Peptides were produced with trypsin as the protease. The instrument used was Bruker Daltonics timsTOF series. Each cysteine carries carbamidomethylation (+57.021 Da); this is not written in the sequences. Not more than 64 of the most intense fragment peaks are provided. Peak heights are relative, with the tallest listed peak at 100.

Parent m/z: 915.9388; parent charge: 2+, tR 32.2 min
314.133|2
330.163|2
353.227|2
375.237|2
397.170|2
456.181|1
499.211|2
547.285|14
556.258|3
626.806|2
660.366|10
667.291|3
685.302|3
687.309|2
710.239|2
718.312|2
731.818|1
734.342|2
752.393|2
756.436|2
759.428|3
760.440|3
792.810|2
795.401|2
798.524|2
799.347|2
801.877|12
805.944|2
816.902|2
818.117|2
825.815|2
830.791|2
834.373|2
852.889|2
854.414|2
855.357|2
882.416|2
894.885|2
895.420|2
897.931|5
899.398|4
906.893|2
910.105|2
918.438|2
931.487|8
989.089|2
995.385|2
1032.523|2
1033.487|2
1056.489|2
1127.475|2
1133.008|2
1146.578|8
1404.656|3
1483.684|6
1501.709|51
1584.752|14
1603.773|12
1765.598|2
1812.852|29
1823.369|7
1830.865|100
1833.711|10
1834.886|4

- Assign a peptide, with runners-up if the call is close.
  VETPEENTGDVIGDLSR
Reliability: firm, 99%

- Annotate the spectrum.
  330.163,b(3)
375.237,y(3)
547.285,y(5)
556.258,b(5)
660.366,y(6)
667.291,b(6)-H2O
685.302,b(6)
759.428,y(7)
799.347,b(7)
801.877,y(15)++
931.487,y(9)
1032.523,y(10)
1146.578,y(11)
1404.656,y(13)
1483.684,y(14)-H2O
1501.709,y(14)
1584.752,y(15)-H2O
1830.865,parent

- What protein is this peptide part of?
  Elongation factor G (fusA, P0A6N0, Escherichia coli), residues 621 to 637.